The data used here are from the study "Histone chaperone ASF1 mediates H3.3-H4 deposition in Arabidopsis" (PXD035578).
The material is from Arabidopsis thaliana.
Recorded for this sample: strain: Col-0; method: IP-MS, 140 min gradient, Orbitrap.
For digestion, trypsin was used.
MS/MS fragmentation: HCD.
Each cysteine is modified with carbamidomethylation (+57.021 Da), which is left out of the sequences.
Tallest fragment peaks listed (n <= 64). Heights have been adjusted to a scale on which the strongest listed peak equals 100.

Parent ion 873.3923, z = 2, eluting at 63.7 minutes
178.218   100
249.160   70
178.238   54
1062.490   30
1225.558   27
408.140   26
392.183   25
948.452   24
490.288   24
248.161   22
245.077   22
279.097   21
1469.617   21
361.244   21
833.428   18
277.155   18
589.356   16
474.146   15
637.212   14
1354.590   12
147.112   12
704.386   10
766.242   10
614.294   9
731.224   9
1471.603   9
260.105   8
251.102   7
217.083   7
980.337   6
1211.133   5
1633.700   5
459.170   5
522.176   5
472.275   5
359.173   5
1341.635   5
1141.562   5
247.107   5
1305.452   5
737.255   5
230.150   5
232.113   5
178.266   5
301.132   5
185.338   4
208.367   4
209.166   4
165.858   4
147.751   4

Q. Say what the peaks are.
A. 147.112 is y1 | 217.083 is int DE-CO | 230.150 is y2-H2O | 245.077 is int DE | 248.161 is y2 | 249.160 is a2 | 251.102 is int YD-CO | 277.155 is b2 | 279.097 is int YD | 361.244 is y3 | 392.183 is b3 | 408.140 is int YDE | 459.170 is int DEDV | 472.275 is y4-H2O | 474.146 is int NDED | 490.288 is y4 | 589.356 is y5 | 704.386 is y6 | 833.428 is y7 | 948.452 is y8 | 1062.490 is y9 | 1225.558 is y10 | 1354.590 is y11 | 1469.617 is y12

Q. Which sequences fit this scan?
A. IYDEYNDEDVELTK
Estimated probability: 99%

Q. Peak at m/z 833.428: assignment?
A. The peak at m/z 833.428 is the ion y7, which here means the last 7 residues (EDVELTK), charge 1+.

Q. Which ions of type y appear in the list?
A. y1, y2, y3, y4, y5, y6, y7, y8, y9, y10, y11 and y12.

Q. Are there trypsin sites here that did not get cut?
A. No, none.

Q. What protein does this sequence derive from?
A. Ribosome biogenesis protein BOP1 homolog (BOP1, F4IH25), residues 197 to 210 (not unique: other genes encoding it, 4).